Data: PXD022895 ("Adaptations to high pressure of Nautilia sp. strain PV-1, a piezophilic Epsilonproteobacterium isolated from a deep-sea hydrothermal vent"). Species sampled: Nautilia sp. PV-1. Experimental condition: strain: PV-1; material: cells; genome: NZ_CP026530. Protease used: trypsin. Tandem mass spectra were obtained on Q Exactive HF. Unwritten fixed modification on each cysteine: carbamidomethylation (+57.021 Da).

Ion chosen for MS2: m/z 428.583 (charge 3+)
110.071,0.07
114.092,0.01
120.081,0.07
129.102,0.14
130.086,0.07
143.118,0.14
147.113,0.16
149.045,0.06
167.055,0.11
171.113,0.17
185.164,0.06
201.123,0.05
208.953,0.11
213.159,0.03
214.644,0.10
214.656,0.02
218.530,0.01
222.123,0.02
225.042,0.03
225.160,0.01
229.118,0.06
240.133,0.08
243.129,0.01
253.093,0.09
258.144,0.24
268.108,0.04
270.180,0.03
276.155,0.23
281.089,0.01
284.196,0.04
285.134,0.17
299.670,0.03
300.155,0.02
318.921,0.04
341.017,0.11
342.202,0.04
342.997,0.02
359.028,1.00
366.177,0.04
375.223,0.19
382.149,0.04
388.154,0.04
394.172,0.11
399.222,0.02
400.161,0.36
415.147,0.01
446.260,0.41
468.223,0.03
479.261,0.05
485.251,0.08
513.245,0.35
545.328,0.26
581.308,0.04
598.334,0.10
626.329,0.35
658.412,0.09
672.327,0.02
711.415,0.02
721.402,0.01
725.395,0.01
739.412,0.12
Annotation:
110.071	immonium H
120.081	immonium F
129.102	y1-H2O+
130.086	y1-NH3+
143.118	internal-VA-CO
147.113	y1+
171.113	internal-VA
185.164	internal-LV-CO
201.123	internal-DL-CO
213.159	internal-LV
229.118	internal-DL
253.093	internal-HD
258.144	y2-H2O+
270.180	internal-VAV
276.155	y2+
284.196	internal-LVA
285.134	b2+
300.155	internal-AVE
342.202	internal-DLL
366.177	internal-HDL
375.223	y3+
382.149	b3-H2O+
399.222	internal-VAVE
400.161	b3+
446.260	y4+
479.261	internal-HDLL
485.251	a4+
513.245	b4+
545.328	y5+
598.334	a5+
626.329	b5+
658.412	y6+
711.415	a6+
721.402	b6-H2O+
739.412	b6+
Assignment: FHDLLLVAVEK
Chance of being right: 99%
Other candidates: n/a
Molecular formula: C61H98N14O16
Calculated mass: 1282.7285 Da
Intensity explained: 68%
Bond coverage: 9 of 10
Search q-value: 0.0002
Protein match: DUF1931 family protein (NAMH_0106, B9L7D5)
Residues: 38-48
Neutral mass: 1282.727 Da